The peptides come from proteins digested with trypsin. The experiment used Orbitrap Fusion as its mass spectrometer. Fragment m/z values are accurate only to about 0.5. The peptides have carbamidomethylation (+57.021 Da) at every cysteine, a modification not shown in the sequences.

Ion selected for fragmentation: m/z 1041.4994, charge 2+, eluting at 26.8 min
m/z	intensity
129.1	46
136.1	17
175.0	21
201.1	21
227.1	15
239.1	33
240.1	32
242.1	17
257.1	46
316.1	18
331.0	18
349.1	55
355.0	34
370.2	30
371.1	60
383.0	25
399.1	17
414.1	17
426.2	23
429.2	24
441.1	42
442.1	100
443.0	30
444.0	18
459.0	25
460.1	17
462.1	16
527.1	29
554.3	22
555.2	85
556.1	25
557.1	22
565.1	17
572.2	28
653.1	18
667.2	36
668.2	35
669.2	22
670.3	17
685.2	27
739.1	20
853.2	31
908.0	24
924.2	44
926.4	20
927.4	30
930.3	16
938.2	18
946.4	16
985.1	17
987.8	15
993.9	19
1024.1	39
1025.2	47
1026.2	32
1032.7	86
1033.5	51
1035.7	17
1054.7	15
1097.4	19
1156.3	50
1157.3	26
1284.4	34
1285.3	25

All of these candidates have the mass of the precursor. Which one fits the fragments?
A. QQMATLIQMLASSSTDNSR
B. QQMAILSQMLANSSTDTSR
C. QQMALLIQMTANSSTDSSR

Best fit: C
b and y ion matches: 5 for A, 6 for B and 14 for C.

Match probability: 99%
Marked peaks: 175.0 is y(1) | 349.1 is y(3) | 565.1 is y(5) | 739.1 is y(7) | 853.2 is y(8) | 924.2 is y(9) | 1025.2 is y(10) | 1156.3 is y(11) | 1284.4 is y(12) | 257.1 is b(2) | 459.0 is b(4) | 572.2 is b(5) | 685.2 is b(6) | 926.4 is b(8) | 331.0 is y(3)-H2O | 239.1 is b(2)-H2O | 371.1 is b(3)-NH3 | 441.1 is b(4)-H2O | 442.1 is b(4)-NH3 | 554.3 is b(5)-H2O | 555.2 is b(5)-NH3 | 667.2 is b(6)-H2O | 1032.7 is precursor-H2O++ | 443.0 is b(4)-NH3 isotope | 556.1 is b(5)-NH3 isotope | 1026.2 is y(10) isotope | 1157.3 is y(11) isotope | 1285.3 is y(12) isotope